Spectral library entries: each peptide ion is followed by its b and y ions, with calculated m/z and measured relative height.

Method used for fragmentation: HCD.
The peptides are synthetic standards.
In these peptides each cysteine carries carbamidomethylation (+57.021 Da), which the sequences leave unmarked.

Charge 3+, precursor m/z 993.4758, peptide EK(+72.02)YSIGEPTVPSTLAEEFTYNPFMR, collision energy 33
1075.503,"100" y8|928.435,"87" y7|827.387,"86" y6|175.119,"85" y1|550.281,"84" y4|664.324,"76" y5|1333.588,"72" y10|1204.546,"71" y9|1404.625,"67" y11|1802.842,"56" y15|
330.166,"48" b2|1076.520,"39" b19²⁺|879.409,"29" b7|493.229,"28" b3|1517.709,"28" y12|306.159,"19" y2|1176.578,"16" b10|1077.510,"15" b9|693.345,"15" b5|1618.757,"13" y13|
901.925,"13" y15²⁺

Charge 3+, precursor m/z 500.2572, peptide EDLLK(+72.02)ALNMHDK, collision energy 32
514.763,"100" y8²⁺|828.403,"80" y7|644.282,"69" y5|757.366,"59" y6|571.305,"46" y9²⁺|414.705,"42" y7²⁺|147.113,"40" y1|530.239,"32" y4|399.199,"30" y3|262.140,"25" y2|
1028.519,"21" y8|245.077,"20" b2|379.187,"19" y6²⁺|358.161,"13" b3|627.847,"13" y10²⁺|685.361,"10" y11²⁺|322.645,"7" y5²⁺|742.398,"4" b6|265.623,"3" y4²⁺|200.103,"3" y3²⁺|
471.245,"2" b4|671.361,"1" b5|550.786,"1" b9²⁺|1141.603,"1" y9|855.482,"1" b7

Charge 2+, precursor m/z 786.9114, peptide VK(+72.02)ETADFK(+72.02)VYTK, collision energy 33
300.192,"100" b2|147.113,"55" y1|411.224,"54" y3|510.292,"36" y4|1273.631,"35" y10|429.234,"32" b3|429.242,"32" y6²⁺|1144.589,"29" y9|248.160,"29" y2|857.477,"23" y6|
972.504,"22" y7|1043.541,"18" y8|710.408,"17" y5|863.415,"12" b7|716.346,"10" b6|530.282,"4" b4

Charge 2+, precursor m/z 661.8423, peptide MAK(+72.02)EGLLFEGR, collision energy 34
791.441,"100" y7|920.484,"91" y8|403.201,"49" b3|1120.600,"38" y9|621.336,"34" y5|175.119,"31" y1|508.251,"28" y4|232.140,"22" y2|1191.637,"15" y10|361.183,"13" y3|
734.420,"13" y6|560.803,"9" y9²⁺|203.085,"8" b2|532.244,"3" b4|589.265,"2" b5

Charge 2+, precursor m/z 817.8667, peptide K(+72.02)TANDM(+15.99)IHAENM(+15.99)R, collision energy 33
773.336,"100" y6|636.277,"54" y5|302.171,"47" b2|886.420,"35" y7|373.208,"34" b3|436.197,"25" y3|175.119,"24" y1|565.240,"24" y4|602.278,"22" b5|667.285,"22" y11²⁺|
487.251,"14" b4